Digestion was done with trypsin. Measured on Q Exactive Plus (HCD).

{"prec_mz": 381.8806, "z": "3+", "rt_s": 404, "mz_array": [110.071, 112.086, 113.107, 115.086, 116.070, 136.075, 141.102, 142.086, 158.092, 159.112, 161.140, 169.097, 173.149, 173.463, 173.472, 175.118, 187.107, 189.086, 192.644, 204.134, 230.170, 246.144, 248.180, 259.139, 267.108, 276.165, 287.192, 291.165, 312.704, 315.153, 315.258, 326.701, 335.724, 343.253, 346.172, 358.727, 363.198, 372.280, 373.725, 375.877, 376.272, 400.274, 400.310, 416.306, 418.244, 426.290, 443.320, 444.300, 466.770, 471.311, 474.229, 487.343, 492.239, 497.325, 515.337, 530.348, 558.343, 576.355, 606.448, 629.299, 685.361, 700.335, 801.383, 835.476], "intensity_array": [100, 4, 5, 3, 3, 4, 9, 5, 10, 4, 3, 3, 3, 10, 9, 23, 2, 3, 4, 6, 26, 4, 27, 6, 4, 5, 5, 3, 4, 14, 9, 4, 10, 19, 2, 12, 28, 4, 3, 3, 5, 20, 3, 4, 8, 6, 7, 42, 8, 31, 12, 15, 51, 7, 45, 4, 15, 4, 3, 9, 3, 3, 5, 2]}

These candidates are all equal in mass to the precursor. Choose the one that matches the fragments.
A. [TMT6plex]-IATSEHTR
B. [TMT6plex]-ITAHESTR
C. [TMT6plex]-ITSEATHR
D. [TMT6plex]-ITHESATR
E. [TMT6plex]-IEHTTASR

Option B: [TMT6plex]-ITAHESTR. Matched b and y fragment ions: 7 for A, 12 for B, 5 for C, 6 for D and 3 for E.

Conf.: confident, 99%
Interpreted peaks:
- 110.071: immonium H
- 492.239: y_4
- 515.337: b_3
- 444.300: b_2
- 363.198: y_3
- 230.170: cleaved tag
- 175.118: y_1
- 343.253: b_1
- 487.343: a_3
- 315.153: y_5++
- 474.229: y_4-H2O
- 158.092: y_1-NH3
- 315.258: a_1
- 629.299: y_5
- 497.325: b_3-H2O
- 426.290: b_2-H2O
- 259.139: y_2-NH3
- 276.165: y_2
- 801.383: y_7
- 326.701: b_4++
- 267.108: int. HE
- 112.086: immonium R-NH3
- 416.306: a_2
- 375.877: prec-H2O+++
- 189.086: int. ST
- 700.335: y_6
- 346.172: y_3-NH3